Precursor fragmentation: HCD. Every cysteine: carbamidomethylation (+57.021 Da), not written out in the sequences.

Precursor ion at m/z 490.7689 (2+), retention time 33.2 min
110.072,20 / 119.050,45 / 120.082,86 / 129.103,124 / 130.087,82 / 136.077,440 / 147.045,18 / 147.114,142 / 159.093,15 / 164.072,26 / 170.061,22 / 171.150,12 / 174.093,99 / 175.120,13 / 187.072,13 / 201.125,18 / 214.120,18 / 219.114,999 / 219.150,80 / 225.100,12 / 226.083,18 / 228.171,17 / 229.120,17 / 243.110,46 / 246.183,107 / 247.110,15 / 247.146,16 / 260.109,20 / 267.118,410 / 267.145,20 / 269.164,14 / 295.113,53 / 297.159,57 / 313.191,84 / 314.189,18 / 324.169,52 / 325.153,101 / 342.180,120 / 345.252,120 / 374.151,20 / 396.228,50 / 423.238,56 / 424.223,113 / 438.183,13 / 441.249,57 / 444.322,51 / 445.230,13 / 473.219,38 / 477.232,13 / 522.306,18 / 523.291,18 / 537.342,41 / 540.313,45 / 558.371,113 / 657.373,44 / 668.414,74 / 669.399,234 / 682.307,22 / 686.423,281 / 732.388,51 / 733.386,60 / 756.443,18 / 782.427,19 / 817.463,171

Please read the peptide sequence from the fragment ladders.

The 2+ precursor ion, m/z 490.7689, has neutral mass 979.523 Da.

Here is the y series, read from the C-terminus and starting from water plus a proton (19.018):
y1 147.114: +128.096 = K
y2 246.183: +99.069 = V
y3 345.252: +99.069 = V
y4 444.322: +99.070 = V
y6 686.423: +242.101 = a mass that would fit N + Q
y7 817.463: +131.040 = M
Intact peptide (MH+) less the final y ion: 163.07 = Y

Combined: YM{242.101}VVVK. These steps give only the mass of each gap.

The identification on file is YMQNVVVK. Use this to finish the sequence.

- QN: calculated 242.102, observed 242.101
The peptide's calculated mass is 979.516 Da.

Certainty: 0.99
Peak annotations:
  129.103 y1-H2O
  130.087 y1-NH3
  136.077 imm. Y
  147.114 y1
  214.120 internal-NV
  228.171 y2-H2O
  243.110 internal-QN
  246.183 y2
  260.109 internal-MQ
  267.118 a2
  295.113 b2
  313.191 internal-NVV
  342.180 internal-QNV
  345.252 y3
  374.151 internal-MQN
  441.249 internal-QNVV
  444.322 y4
  473.219 internal-MQNV
  669.399 y6-NH3
  686.423 y6
  817.463 y7